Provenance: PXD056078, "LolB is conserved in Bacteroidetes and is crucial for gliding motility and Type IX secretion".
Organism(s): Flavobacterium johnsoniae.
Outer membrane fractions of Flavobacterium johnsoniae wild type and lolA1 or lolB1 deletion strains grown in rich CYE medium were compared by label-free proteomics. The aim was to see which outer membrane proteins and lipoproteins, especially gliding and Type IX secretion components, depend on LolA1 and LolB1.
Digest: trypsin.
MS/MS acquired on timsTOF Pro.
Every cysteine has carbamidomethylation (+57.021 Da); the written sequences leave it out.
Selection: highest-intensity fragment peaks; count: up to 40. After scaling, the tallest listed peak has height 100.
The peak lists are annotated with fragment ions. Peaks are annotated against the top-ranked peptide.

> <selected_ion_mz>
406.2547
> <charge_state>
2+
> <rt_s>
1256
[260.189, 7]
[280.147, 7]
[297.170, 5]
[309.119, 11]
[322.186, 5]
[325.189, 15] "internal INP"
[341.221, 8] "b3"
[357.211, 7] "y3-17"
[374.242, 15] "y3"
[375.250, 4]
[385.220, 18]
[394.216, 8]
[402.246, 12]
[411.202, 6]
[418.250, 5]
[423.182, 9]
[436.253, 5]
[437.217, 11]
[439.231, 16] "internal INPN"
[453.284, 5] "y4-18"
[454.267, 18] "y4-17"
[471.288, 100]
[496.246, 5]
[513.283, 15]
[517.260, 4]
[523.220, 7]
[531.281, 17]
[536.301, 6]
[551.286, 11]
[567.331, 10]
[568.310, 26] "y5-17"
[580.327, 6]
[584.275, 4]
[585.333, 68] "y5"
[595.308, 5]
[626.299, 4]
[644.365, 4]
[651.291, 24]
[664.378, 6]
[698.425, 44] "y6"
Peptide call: IINPNLK
Confidence in the match: 95%
Modified residues: none
Formula: C37H66N10O10
Calculated monoisotopic mass: 810.4963 Da
Mass error: -1.8 ppm
Bond coverage: 4 of 6
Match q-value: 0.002
Measured neutral mass: 810.495 Da
Order not fixed by the main ion series: N5-K7